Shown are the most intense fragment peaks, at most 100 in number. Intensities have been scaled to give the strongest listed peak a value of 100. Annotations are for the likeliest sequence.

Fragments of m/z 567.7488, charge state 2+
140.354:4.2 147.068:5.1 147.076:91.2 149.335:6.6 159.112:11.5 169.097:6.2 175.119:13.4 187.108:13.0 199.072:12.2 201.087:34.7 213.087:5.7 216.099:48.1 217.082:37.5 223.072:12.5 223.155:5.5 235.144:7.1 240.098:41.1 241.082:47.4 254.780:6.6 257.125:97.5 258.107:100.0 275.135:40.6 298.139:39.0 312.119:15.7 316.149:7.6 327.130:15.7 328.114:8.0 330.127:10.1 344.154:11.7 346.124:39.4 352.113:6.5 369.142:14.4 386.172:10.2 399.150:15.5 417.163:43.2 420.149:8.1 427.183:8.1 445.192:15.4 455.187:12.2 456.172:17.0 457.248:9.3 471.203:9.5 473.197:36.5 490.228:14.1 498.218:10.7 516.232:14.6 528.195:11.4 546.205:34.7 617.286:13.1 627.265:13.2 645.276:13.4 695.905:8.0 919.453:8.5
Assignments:
147.076: y1
275.135: y2
490.228: y4
187.108: b2
316.149: b3
445.192: b4
516.232: b5
645.276: b6
257.125: y2-H2O
258.107: y2-NH3
386.172: y3-NH3
473.197: y4-NH3
169.097: b2-H2O
298.139: b3-H2O
427.183: b4-H2O
498.218: b5-H2O
627.265: b6-H2O
159.112: a2
312.119: int. EEA-H2O
328.114: int. SEE-H2O
330.127: int. EEA
344.154: int. SQQ
346.124: int. SEE
417.163: int. SEEA
Top candidate: VSEEAESQQQ (confidence 99%)
Theoretical neutral mass: 1133.4837 Da
Error: -0.5 ppm
From protein: Spectrin beta chain, non-erythrocytic 1 (SPTBN1, Q01082)
Neutral mass: 1133.483 Da
Termini: one end was not made by the enzyme
Order not shown by the fragments: V1-S2, S7-Q8

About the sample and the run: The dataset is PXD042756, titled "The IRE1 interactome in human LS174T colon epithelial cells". The sample analysed here came from Homo sapiens. Sample conditions: strain: LS174T; material: colon epithelial cell line. Enzyme: trypsin. The spectra were recorded on Q Exactive. Multiply charged fragments may be listed at their singly charged m/z, since the data were charge-deconvoluted.